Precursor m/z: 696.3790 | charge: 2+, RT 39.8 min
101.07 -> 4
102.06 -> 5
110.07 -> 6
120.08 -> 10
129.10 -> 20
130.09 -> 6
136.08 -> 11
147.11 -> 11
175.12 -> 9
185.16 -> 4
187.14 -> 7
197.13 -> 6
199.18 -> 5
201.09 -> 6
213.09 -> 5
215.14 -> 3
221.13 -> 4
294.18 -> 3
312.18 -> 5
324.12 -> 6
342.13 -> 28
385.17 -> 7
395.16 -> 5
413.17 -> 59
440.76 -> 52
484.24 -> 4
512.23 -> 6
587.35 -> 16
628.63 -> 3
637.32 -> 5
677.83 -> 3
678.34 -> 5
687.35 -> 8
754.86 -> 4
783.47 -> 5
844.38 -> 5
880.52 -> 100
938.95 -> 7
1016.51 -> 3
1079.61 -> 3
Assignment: [Gln->pyro-Glu]-QTEAVPPVPTK[GG]K
Est. probability: 0.99
Mods: cyclisation to pyroglutamate on the N-terminus and a diglycine remnant of ubiquitin on K11
Chemical formula: C62H102N16O20
Calculated monoisotopic mass: 1390.7456 Da
Bonds covered: 7 of 11
Peak identities:
101.07 -> 4 <immonium Q>
102.06 -> 5 <immonium E>
110.07 -> 6 <?>
120.08 -> 10 <?>
129.10 -> 20 <y1-H2O>
130.09 -> 6 <y1-NH3>
136.08 -> 11 <?>
147.11 -> 11 <y1>
175.12 -> 9 <?>
185.16 -> 4 <?>
187.14 -> 7 <?>
197.13 -> 6 <int. VP>
199.18 -> 5 <?>
201.09 -> 6 <int. EA>
213.09 -> 5 <b2>
215.14 -> 3 <?>
221.13 -> 4 <?>
294.18 -> 3 <int. VPP>
312.18 -> 5 <?>
324.12 -> 6 <b3-H2O>
342.13 -> 28 <b3>
385.17 -> 7 <a4>
395.16 -> 5 <b4-H2O>
413.17 -> 59 <b4>
440.76 -> 52 <y7++>
484.24 -> 4 <a5>
512.23 -> 6 <b5>
587.35 -> 16 <y4>
628.63 -> 3 <?>
637.32 -> 5 <?>
677.83 -> 3 <?>
678.34 -> 5 <?>
687.35 -> 8 <?>
754.86 -> 4 <?>
783.47 -> 5 <y6>
844.38 -> 5 <?>
880.52 -> 100 <y7>
938.95 -> 7 <?>
1016.51 -> 3 <?>
1079.61 -> 3 <?>

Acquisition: The origin of the sample is Arabidopsis thaliana. Arabidopsis seedlings carrying inducible VND7-VP16-GR, vector control, and seiv6 or seiv9 suppressor mutants were treated with dexamethasone or DMSO for 6 h. Ubiquitinated peptides were enriched and profiled to see how VND7 induction changes ubiquitination and how seiv mutations disturb it. Recorded for this sample: material: seedling; treatment: dexamethasone (DEX); dose: 10 uM; time: 6 h; medium: Murashige and Skoog medium; extract: ubiquitin remnant (K-ε-GG) peptide immunoprecipitation. The protease used was trypsin. Mass spectrometer: Q Exactive Plus. Fragmentation method: HCD.